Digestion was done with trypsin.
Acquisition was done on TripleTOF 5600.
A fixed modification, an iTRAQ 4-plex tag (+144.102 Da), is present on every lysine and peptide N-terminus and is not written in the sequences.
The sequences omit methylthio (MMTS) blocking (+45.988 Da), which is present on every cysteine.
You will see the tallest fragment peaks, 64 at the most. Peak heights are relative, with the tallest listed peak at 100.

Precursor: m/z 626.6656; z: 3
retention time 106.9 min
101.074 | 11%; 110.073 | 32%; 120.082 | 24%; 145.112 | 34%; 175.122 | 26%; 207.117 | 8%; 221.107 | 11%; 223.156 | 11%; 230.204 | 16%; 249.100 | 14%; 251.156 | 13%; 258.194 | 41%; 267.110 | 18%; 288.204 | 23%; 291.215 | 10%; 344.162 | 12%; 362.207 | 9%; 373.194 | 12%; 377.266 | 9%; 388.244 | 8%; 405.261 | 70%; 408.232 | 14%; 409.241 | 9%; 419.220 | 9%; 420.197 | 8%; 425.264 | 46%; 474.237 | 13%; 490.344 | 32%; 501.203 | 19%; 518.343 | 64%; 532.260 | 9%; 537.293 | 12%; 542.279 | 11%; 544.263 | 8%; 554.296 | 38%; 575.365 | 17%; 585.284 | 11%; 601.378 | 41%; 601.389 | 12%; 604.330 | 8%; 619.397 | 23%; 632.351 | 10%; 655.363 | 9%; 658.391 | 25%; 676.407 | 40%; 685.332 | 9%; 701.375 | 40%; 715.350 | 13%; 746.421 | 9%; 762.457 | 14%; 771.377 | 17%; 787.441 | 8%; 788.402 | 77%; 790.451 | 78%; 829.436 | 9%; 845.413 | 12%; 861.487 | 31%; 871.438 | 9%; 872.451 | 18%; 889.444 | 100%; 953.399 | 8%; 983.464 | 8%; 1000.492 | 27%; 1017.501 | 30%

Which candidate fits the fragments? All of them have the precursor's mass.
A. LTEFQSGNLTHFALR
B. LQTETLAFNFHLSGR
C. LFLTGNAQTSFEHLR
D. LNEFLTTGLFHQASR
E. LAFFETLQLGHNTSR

Answer: C (LFLTGNAQTSFEHLR). b and y ions that find a matching peak: 3 for A, 2 for B, 15 for C, 3 for D and 3 for E.

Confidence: confident, 99%
Fragment annotation:
110.073  immonium H
120.082  immonium F
175.122  y1
249.100  int(EH-H2O)
258.194  b1
267.110  int(EH)
288.204  y2
362.207  int(FLT)
377.266  a2
405.261  b2
408.232  y3-NH3
425.264  y3
490.344  a3
518.343  b3
554.296  y4
601.378  b4-H2O
619.397  b4
676.407  b5
701.375  y5
762.457  a6
771.377  y6-NH3
788.402  y6
790.451  b6
861.487  b7
871.438  y7-H2O
889.444  y7
1000.492  y8-NH3
1017.501  y8